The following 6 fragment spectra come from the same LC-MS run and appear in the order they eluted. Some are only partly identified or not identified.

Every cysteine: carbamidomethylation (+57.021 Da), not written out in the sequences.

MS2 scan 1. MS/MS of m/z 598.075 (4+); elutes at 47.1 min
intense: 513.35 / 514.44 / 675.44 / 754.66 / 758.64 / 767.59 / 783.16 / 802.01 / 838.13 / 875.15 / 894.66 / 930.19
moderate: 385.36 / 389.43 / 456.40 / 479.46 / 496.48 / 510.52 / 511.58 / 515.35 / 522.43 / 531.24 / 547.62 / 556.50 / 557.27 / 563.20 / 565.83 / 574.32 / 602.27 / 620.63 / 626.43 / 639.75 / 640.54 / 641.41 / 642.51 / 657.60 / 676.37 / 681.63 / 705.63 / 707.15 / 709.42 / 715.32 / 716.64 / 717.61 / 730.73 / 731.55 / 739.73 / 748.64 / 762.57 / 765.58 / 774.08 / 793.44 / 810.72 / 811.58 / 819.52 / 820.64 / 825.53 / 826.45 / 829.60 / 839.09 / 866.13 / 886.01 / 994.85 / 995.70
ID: unknown
Observed mass: 2388.271 Da

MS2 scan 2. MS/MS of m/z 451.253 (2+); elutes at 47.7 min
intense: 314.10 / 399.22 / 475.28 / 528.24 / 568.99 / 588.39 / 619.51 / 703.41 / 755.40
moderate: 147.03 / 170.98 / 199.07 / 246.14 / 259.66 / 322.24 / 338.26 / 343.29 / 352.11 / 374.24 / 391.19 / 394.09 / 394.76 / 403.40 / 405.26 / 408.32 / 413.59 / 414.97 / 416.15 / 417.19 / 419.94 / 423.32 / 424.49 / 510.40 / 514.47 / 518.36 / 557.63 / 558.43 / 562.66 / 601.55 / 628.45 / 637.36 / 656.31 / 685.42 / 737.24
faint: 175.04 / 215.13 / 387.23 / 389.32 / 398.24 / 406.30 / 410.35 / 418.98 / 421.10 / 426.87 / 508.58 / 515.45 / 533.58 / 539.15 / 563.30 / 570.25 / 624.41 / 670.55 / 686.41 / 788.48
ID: (+27.99)-GIDLTQVK
Confidence in the match: strong
Competing matches: none in contention
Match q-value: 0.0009 | Taxon: Rattus norvegicus | Observed mass: 900.491 Da | Residues the ladder does not order: G1-I2
Assigned peaks:
475.28	y4
703.41	y6
314.10	b3
399.22	a4
588.39	y5
528.24	b5
755.40	b7
374.24	y3
246.14	y2
685.42	y6-H2O
199.07	b2
170.98	a2
147.03	y1
656.31	b6
570.25	y5-H2O

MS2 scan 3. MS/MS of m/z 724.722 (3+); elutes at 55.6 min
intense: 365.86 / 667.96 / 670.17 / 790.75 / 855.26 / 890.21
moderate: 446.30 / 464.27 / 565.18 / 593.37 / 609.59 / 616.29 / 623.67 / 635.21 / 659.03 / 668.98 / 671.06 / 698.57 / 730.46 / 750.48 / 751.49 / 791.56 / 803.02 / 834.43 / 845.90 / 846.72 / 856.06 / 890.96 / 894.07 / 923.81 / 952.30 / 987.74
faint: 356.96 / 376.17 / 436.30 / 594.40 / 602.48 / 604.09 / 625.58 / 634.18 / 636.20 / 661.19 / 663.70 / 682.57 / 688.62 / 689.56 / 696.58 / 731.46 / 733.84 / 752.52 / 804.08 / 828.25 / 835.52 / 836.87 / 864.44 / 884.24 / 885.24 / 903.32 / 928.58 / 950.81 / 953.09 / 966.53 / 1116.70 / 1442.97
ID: (+27.99)-VAAGHELQPLAIVDQRPSSR
Confidence in the match: strong
Competing matches: none in contention
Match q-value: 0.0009 | Taxon: Rattus norvegicus | Observed mass: 2171.144 Da | Residues the ladder does not order: V1-A2, L7-Q8, P9-D14, R16-R20
Assigned peaks:
855.26	y15(2+)
790.75	y14(2+)
670.17	y12(2+)
365.86	y6(2+)
616.29	y16(3+)
952.30	y17(2+)
593.37	b6
730.46	y6
923.81	y16(2+)
834.43	b8
659.03	y18(3+)
464.27	b5
987.74	y18(2+)
1442.97	b14
731.46	y6 iso1
602.48	y5
594.40	b6 iso1
835.52	b8 iso1

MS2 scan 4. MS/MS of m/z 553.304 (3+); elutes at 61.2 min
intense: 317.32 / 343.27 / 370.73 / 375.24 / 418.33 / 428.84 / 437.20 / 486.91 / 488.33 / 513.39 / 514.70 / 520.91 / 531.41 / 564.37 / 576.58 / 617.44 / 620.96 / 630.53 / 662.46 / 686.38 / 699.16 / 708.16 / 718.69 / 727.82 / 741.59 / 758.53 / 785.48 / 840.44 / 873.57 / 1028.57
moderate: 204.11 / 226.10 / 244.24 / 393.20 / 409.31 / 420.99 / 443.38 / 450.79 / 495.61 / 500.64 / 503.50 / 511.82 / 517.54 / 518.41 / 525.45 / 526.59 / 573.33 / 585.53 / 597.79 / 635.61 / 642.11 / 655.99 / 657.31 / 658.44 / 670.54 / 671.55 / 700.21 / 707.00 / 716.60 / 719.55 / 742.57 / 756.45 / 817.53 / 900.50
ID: DKVN(+0.98)DIVDQVITIGK
Confidence in the match: strong
Competing matches: none in contention
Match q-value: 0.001 | Taxon: Rattus norvegicus | Observed mass: 1656.890 Da | Residues the ladder does not order: D1-K2, N4-D5
Assigned peaks:
686.38	b6
630.53	y6
873.57	y8
418.33	y4
785.48	b7
513.39	y5-H2O
486.91	y9(2+)
662.46	b12-H2O(2+)
514.70	b9(2+)
620.96	b11(2+)
317.32	y3
564.37	b10(2+)
343.27	b3
758.53	y7
531.41	y5
1028.57	b9
708.16	y13(2+)
204.11	y2
573.33	b5
450.79	b8(2+)
671.55	b12(2+)
900.50	b8
244.24	b2
756.45	b14(2+)
393.20	b7(2+)

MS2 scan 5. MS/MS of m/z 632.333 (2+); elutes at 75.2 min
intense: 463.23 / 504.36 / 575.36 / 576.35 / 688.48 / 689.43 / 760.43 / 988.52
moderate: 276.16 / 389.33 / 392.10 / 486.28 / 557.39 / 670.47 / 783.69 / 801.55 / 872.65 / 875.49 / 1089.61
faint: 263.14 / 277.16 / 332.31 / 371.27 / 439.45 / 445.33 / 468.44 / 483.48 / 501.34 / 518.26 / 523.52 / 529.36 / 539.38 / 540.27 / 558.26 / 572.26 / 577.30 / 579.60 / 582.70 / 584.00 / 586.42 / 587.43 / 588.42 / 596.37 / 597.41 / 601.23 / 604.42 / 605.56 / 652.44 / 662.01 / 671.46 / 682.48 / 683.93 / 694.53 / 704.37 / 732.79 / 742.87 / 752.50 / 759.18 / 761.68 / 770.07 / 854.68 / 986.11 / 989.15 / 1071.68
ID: (+27.99)-SFEALLADLTR
Confidence in the match: strong
Competing matches: none in contention
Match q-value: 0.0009 | Observed mass: 1262.651 Da | Residues the ladder does not order: S1-F2
Assigned peaks:
575.36	y5
504.36	y4
689.43	b6
688.48	y6
760.43	b7
463.23	b4
988.52	b9
801.55	y7
557.39	y5-H2O
1089.61	b10
392.10	b3
276.16	y2
670.47	y6-H2O
389.33	y3
486.28	y4-H2O
872.65	y8
875.49	b8
1071.68	b10-H2O
371.27	y3-H2O
445.33	b4-H2O
263.14	b2

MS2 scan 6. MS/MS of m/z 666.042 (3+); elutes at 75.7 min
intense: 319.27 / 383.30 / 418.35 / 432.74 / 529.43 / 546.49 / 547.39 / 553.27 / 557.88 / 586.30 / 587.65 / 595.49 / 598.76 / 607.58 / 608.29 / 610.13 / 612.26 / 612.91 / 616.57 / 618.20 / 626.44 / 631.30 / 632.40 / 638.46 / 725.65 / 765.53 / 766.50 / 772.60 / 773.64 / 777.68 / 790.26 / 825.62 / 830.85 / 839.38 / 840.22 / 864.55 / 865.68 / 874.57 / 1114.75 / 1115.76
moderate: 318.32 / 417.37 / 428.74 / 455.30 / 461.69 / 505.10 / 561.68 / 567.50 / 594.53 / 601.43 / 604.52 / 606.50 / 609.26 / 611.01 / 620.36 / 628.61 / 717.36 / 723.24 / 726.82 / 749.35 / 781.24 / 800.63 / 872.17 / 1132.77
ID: DRLPLAVVGSNTIIEVN(+0.98)GK
Confidence in the match: strong
Competing matches: none in contention
Observed mass: 1995.104 Da | Residues the ladder does not order: D1-L5, A6-V7, N17-K19
Assigned peaks:
765.53	b7
790.26	b15(2+)
839.38	b16(2+)
725.65	b14(2+)
766.50	b7 iso1
547.39	y5
616.57	y12(2+)
864.55	b8
612.26	b12(2+)
383.30	b7(2+)
418.35	y4
529.43	y10-H2O(2+) or y5-H2O
319.27	y3
595.49	b5
865.68	b8 iso1
874.57	y8
1132.77	y11
505.10	b10(2+)
461.69	b9(2+)

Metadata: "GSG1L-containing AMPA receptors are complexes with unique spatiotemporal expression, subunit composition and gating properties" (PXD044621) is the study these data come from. The sample was obtained from Rattus norvegicus. The sample: material: brain membranes; extract: affinity purified protein complexes, in-gel tryptic digest. Peptides were generated by digestion with trypsin. The peptides were measured on LTQ Orbitrap Elite. Fragment m/z values are accurate only to about 0.5.